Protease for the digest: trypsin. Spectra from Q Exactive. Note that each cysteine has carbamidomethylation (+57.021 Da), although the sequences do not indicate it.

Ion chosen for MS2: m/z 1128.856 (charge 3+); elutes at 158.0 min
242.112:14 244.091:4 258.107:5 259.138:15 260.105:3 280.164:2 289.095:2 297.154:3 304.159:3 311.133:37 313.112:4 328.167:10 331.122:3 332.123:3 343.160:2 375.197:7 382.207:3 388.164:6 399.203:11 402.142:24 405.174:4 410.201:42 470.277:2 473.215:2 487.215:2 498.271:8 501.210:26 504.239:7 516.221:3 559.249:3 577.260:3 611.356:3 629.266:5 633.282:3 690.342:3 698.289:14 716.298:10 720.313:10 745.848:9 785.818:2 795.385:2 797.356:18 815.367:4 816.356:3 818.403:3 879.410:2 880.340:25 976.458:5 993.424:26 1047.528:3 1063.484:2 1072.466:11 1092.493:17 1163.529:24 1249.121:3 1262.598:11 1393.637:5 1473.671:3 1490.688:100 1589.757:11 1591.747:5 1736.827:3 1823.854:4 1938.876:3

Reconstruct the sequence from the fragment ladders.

Taking the precursor at m/z 1128.856 with its charge of 3+, we get a neutral mass of 3383.546 Da.

Series: y; read from: C-terminus; start: water plus a proton (19.018):
y2 304.159: +285.141 = maybe E + R, or V + W; order not shown
y3 375.197: +71.038 = A
y4 504.239: +129.042 = E
y5 633.282: +129.043 = E
y6 720.313: +87.031 = S
y7 880.340: +160.027 = C(+57.02)
y8 993.424: +113.084 = L/I
y9 1092.493: +99.069 = V
y10 1163.529: +71.036 = A
y11 1262.598: +99.069 = V
y12 1393.637: +131.039 = M
y13 1490.688: +97.051 = P
y14 1589.757: +99.069 = V
y15 1736.827: +147.070 = F
y16 1823.854: +87.027 = S
y17 1938.876: +115.022 = D
MH+ minus the last y ion: 1445.68 = a gap that this step does not resolve

b series (read from the N-terminus; start 1.007, a proton):
b 242.112: +241.105 = a gap that this step does not resolve
b 402.142: +160.030 = C(+57.02)
b 501.210: +99.068 = V
b 629.266: +128.056 = Q
b 716.298: +87.032 = S
b 815.367: +99.069 = V
b 1072.466: +257.099 = maybe A + W, or C(+57.02) + P, or E + Q; order not shown

Joining the ladders at b 1072.466 and y 1938.876: 374.22 = a gap that this step does not resolve

Putting the steps together: [gap 241.105]CVQSV[gap 257.099][gap 374.22]DSFVPMVAVLCSEEA[gap 285.141]. This is not a full sequence. Mass does not tell L from I, so L stands for either.

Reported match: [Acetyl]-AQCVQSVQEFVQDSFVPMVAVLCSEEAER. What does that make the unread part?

241.105 Da is [Acetyl]-AQ, whose residues add up to 241.106.
257.099 Da is QE, whose residues add up to 257.101.
374.22 Da is FVQ, whose residues add up to 374.195.
285.141 Da is ER, whose residues add up to 285.144.
Its calculated mass is 3383.547 Da, and the precursor gives 3383.546.

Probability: 0.99
Matched peaks: 242.112 b2, 244.091 int(QD), 258.107 int(QE), 260.105 int(CV), 289.095 int(QC), 304.159 y2, 313.112 int(QDS-H2O), 328.167 int(VPM), 331.122 int(QDS), 343.160 int(VQD), 375.197 y3, 388.164 int(QCV), 399.203 int(PMVA), 402.142 b3, 405.174 int(QEF), 473.215 a4, 487.215 y4-NH3, 498.271 int(PMVAV), 501.210 b4, 504.239 y4, 516.221 int(QCVQ), 611.356 int(PMVAVL), 629.266 b5, 633.282 y5, 698.289 b6-H2O, 716.298 b6, 720.313 y6, 745.848 y13²⁺, 795.385 y14²⁺, 797.356 b7-H2O, 815.367 b7, 880.340 y7, 993.424 y8, 1072.466 b9, 1092.493 y9, 1163.529 y10, 1262.598 y11, 1393.637 y12, 1473.671 y13-NH3, 1490.688 y13, 1589.757 y14, 1736.827 y15, 1823.854 y16, 1938.876 y17